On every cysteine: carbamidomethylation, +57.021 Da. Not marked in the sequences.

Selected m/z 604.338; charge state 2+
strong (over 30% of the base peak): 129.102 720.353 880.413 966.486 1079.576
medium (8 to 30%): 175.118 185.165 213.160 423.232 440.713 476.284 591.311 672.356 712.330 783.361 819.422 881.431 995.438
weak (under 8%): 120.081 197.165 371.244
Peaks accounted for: 966.486 = y8 | 1079.576 = y9 | 720.353 = y6 | 819.422 = y7 | 476.284 = y4 | 591.311 = y5 | 175.118 = y1 | 371.244 = b3-H2O | 120.081 = F immonium
Best match: KLFVQ(+0.98)DVTTR
Estimated confidence: very strong
PTMs: deamidation on Q5
Chemical formula: C54H90N14O17
Calculated monoisotopic mass: 1206.6608 Da
Share of listed intensity explained: 50%
Order not fixed by the main ion series: V7-T9

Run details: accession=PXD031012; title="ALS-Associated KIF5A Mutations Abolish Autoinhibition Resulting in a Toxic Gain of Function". The sample was sourced from Homo sapiens. Conditions of this sample: strain: SK-N-AS; material: cell lysate; treatment: anti-V5 immunoprecipitation; time: 24 h after transfection; extract: V5 immunoprecipitate eluate; method: nanoLC C18, positive mode, DDA, Q Exactive. Proteolysis: trypsin.